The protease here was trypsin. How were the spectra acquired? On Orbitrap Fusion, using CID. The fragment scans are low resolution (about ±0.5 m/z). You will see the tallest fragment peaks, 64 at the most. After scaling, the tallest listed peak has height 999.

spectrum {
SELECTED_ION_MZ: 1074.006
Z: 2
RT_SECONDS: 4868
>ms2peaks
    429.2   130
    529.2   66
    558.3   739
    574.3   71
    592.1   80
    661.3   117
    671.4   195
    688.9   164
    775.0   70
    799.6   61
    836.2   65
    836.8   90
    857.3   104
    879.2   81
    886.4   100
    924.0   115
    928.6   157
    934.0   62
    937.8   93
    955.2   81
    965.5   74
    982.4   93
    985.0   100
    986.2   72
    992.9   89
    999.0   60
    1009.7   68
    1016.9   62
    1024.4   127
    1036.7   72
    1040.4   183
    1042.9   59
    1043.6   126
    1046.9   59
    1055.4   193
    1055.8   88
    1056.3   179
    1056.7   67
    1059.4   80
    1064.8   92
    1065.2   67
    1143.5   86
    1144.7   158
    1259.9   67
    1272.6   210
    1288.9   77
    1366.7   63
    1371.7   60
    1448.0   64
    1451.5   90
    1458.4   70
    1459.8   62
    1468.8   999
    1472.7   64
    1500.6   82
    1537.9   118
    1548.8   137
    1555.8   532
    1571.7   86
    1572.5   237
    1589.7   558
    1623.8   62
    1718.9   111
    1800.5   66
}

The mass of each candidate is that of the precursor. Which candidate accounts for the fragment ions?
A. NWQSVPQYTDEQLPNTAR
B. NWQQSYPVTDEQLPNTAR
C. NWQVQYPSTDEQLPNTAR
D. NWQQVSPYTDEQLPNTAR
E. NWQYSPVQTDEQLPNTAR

E: NWQYSPVQTDEQLPNTAR.

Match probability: 99%
Peak labels: y13 = 1468.8, y5 = 558.3, b13 = 1589.7, y14 = 1555.8, y11 = 1272.6, y6 = 671.4, y10 = 1144.7, y8 = 928.6, b3 = 429.2, y9 = 1043.6, y14-H2O = 1537.9, b5-H2O = 661.3, y16++ = 924.0, y15 = 1718.9, b7-H2O = 857.3, p-H2O++ = 1064.8, b13-H2O = 1571.7, b4-H2O = 574.3, b12-NH3 = 1459.8, y7 = 799.6, y12 = 1371.7